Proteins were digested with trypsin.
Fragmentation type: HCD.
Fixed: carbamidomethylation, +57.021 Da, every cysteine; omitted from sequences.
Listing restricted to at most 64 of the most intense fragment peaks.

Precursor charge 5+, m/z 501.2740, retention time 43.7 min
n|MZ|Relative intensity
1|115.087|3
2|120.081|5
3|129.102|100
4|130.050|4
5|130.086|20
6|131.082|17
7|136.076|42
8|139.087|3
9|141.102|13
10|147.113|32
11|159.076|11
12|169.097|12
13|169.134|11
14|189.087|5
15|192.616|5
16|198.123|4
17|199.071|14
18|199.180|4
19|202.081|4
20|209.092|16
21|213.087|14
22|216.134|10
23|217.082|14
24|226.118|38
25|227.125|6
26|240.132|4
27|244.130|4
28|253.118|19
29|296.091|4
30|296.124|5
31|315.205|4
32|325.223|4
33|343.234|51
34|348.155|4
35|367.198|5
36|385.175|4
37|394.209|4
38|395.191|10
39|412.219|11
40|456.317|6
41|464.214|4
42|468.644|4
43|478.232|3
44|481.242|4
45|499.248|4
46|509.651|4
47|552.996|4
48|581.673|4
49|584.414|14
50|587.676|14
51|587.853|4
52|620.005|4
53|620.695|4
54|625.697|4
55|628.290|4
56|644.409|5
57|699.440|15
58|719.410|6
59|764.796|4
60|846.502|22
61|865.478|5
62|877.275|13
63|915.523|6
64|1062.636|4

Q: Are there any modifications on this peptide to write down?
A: No modification to report.

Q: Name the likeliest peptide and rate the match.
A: DKPASENSEEKLISKFDKLPVK
Confidence in the match: confident, 99%
Lower-ranked matches: none

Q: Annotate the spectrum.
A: imm(F) (120.081) | y1-H2O (129.102) | y1-NH3 (130.086) | internal-AS-CO (131.082) | internal-PA-CO (141.102) | y1 (147.113) | internal-AS (159.076) | internal-PA (169.097) | internal-SE-CO (189.087) | internal-SE-H2O (199.071) | internal-NS (202.081) | a2 (216.134) | internal-SE (217.082) | b2-H2O (226.118) | b2 (244.130) | y3-H2O (325.223) | y3 (343.234) | internal-PASE (385.175) | b4-H2O (394.209) | b4-NH3 (395.191) | b4 (412.219) | y4 (456.317) | internal-SKFD (478.232) | b13^3 (481.242) | b5 (499.248) | y5 (584.414) | y15^3 (587.676) | y16^3 (625.697) | b6 (628.290) | y11^2 (644.409) | y6 (699.440) | y7 (846.502)

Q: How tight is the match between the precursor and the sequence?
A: The calculated m/z comes out at 501.2748, for an error of -1.6 ppm.

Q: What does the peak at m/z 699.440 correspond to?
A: m/z 699.440 = y6; the last 6 residues (DKLPVK), charge 1+.

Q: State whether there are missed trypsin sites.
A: 3 left uncut: after K11, K15 and K18.

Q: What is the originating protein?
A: AT-rich interactive domain-containing protein 1A (ARID1A, O14497), residues 1794 to 1815.